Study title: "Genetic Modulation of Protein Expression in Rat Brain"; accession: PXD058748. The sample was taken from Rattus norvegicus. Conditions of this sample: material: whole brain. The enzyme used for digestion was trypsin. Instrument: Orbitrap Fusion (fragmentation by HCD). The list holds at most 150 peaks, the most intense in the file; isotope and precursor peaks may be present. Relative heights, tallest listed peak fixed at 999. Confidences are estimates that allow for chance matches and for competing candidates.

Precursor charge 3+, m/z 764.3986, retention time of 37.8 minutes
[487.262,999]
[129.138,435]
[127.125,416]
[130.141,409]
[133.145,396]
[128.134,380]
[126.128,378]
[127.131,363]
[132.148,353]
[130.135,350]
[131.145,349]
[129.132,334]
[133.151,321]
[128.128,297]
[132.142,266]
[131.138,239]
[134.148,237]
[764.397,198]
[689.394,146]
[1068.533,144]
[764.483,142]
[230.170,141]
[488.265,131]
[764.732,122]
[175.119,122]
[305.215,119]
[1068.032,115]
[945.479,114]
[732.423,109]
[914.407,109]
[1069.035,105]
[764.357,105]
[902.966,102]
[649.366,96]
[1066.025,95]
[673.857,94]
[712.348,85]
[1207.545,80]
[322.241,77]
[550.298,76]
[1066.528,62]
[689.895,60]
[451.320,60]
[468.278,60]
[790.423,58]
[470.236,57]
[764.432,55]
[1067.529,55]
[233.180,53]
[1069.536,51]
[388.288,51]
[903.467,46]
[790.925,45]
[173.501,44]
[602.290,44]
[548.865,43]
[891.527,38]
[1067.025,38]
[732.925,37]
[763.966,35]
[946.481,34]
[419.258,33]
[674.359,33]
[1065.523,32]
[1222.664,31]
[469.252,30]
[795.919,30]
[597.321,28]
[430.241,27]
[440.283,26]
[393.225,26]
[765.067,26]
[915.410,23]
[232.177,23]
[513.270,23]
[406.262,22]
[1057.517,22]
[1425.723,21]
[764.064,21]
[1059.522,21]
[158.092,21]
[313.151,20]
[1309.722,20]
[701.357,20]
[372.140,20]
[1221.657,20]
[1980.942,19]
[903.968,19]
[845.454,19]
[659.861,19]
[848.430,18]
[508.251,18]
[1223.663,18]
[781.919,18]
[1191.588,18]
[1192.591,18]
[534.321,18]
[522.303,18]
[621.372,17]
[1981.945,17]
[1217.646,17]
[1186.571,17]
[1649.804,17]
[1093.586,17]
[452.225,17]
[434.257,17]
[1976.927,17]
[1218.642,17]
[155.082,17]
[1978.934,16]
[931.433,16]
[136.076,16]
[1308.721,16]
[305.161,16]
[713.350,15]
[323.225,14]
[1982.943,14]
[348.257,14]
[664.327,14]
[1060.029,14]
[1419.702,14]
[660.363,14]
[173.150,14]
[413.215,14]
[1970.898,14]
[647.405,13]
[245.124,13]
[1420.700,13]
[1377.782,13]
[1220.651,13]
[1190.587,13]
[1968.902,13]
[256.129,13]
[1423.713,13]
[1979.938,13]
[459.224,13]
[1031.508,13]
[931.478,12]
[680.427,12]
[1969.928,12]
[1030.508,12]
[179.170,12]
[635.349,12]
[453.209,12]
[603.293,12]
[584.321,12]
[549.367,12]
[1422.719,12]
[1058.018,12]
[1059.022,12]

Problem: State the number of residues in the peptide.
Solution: 15 residues.

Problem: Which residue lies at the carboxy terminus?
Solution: Arginine (R).

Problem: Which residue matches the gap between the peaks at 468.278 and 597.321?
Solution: It works out to 129.043, which fits glutamate (E) (residue mass 129.043).

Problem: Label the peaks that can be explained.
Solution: y1+ (175.12), y4+ (430.24), y5+ (487.26), y6+ (602.29), y7+ (701.36), y8+ (848.43), y9+ (945.48), y10+ (1377.78), y10++ (689.39), y12++ (790.42), b1+ (468.28), b2+ (597.32), b3+ (712.35), b5+ (914.41), b6++ (673.86), b8++ (795.92), b9++ (845.45), b10++ (902.97), b11++ (931.48), y1-NH3+ (158.09), y2-NH3+ (245.12), y4-NH3+ (413.22), y5-H2O+ (469.25), y5-NH3+ (470.24), a1+ (440.28), p+++ (764.40), GP internal (155.08), PAS internal (256.13), GPAS internal (313.15), PFVD internal (459.22), SDK[+304.2071]P internal (732.42), Imm-Y (136.08), intact tag (305.22), reporter ion (126.13), reporter ion (127.13), reporter ion (127.13), reporter ion (128.13), reporter ion (128.13), reporter ion (129.13), reporter ion (129.14), reporter ion (130.14), reporter ion (130.14), reporter ion (131.14), reporter ion (131.15), reporter ion (132.14), reporter ion (132.15), reporter ion (133.15), reporter ion (133.15), reporter ion (134.15), y5+ iso1 (488.27), y6+ iso1 (603.29), b6++ iso1 (674.36), y10++ iso1 (689.90), b3+ iso1 (713.35), p+++ iso1 (764.73), p+++ iso2 (765.07), y12++ iso1 (790.93), b10++ iso1 (903.47), b10++ iso2 (903.97), b5+ iso1 (915.41), y9+ iso1 (946.48)

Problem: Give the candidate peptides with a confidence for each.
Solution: [+304.2071]-YEDSDK[+304.2071]PFVDGPASR
Match probability: 99%